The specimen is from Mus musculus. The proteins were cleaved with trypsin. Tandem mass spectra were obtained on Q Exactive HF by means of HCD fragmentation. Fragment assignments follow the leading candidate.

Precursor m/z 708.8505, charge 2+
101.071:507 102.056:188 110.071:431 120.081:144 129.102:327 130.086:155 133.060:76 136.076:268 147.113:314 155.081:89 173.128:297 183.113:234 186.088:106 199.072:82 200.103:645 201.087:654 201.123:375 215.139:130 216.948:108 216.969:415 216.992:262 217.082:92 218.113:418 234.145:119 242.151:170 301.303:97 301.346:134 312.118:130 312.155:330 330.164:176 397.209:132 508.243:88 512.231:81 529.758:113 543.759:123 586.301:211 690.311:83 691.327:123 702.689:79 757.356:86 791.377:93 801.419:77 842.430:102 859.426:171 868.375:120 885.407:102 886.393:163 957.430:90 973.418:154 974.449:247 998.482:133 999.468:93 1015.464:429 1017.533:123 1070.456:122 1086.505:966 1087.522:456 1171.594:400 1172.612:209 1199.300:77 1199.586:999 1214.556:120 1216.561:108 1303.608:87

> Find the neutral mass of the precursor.
1415.686 Da, obtained as 2 × (m/z − 1.00728).

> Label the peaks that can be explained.
218.113: y2 +QA; 859.426: y8; 974.449: y9 +D; 1087.522: y10 +L; 1216.561: y11 +E; 1303.608: y12 +S; 201.123: b2 +LS; 330.164: b3 +E; 1015.464: b9; 508.243: b9²⁺; 1086.505: b10 +A; 543.759: b10²⁺; 1199.586: b11 +L; 200.103: y2-H2O; 201.087: y2-NH3; 957.430: y9-NH3; 183.113: b2-H2O; 312.155: b3-H2O; 173.128: a2; 1171.594: a11; 199.072: internal-SE-H2O; 217.082: internal-SE; 242.151: internal-LQ; 101.071: imm(Q); 102.056: imm(E)

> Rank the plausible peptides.
LSELDDRADALQA (99%)

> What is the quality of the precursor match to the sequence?
From the calculated m/z, 708.8519, an error of -2.0 ppm follows.

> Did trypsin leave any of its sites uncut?
1, on the C-terminal side of R7.

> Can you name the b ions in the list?
b2, b3, b9, b10 and b11.